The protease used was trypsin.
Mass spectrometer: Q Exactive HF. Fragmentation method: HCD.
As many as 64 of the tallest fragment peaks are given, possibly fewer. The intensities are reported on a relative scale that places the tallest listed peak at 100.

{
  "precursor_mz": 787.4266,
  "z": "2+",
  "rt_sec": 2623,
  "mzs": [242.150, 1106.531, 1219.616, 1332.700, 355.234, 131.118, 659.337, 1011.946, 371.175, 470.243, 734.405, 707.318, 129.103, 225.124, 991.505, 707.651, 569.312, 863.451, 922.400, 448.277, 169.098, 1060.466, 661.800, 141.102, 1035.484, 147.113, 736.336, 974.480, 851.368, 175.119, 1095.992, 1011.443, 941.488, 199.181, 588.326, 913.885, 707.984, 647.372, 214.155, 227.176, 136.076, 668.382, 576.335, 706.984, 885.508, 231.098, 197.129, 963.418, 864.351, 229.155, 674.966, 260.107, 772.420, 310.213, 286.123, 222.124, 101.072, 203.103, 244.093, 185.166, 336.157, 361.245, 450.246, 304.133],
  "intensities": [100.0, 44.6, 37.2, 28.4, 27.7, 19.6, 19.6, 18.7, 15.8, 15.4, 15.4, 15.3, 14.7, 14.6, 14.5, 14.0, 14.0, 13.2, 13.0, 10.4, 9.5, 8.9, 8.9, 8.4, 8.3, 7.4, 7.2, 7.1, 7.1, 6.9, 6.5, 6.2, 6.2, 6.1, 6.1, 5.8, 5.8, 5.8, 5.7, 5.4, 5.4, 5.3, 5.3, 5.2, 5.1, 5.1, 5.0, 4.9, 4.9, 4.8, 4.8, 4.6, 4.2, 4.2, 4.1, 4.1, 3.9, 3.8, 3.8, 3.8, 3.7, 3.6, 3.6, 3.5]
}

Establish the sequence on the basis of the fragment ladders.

With m/z 787.4266 and charge 2+, the precursor has a neutral mass of 1572.839 Da.

y series, read from the C-terminus, beginning at water plus a proton (19.018):
y1 147.113: +128.095 = K
y3 361.245: +214.132 = a gap consistent with L/I + T
y4 448.277: +87.032 = S
y5 576.335: +128.058 = Q
y6 647.372: +71.037 = A
y7 734.405: +87.033 = S
y8 863.451: +129.046 = E
y9 991.505: +128.054 = Q
y10 1106.531: +115.026 = D
y11 1219.616: +113.085 = L/I
y12 1332.700: +113.084 = L/I
Difference between MH+ and the last y ion: 241.15 = a gap consistent with L/I + Q

b ions, from the N-terminus, starting at a proton (1.007):
b2 242.150: +241.143 = a gap consistent with L/I + Q
b3 355.234: +113.084 = L/I

So far the sequence reads (241.143 Da)LLDQESAQS(214.132 Da)K, with masses in place of the unread parts. L = Leu or Ile.

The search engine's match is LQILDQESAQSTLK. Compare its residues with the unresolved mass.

LQ accounts for the 241.143 gap (calc. 241.143).
TL accounts for the 214.132 gap (calc. 214.132).
The peptide's calculated mass is 1572.836 Da.

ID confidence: 99%
Matched peaks: 242.15 -> b2; 1106.53 -> y10; 1219.62 -> y11; 1332.70 -> y12; 355.23 -> b3; 734.41 -> y7; 129.10 -> y1-H2O; 225.12 -> b2-NH3; 991.51 -> y9; 863.45 -> y8; 448.28 -> y4; 147.11 -> y1; 974.48 -> y9-NH3; 199.18 -> internal-IL-CO; 647.37 -> y6; 214.16 -> a2; 227.18 -> internal-IL; 576.34 -> y5; 101.07 -> Imm-Q; 244.09 -> internal-DQ; 361.25 -> y3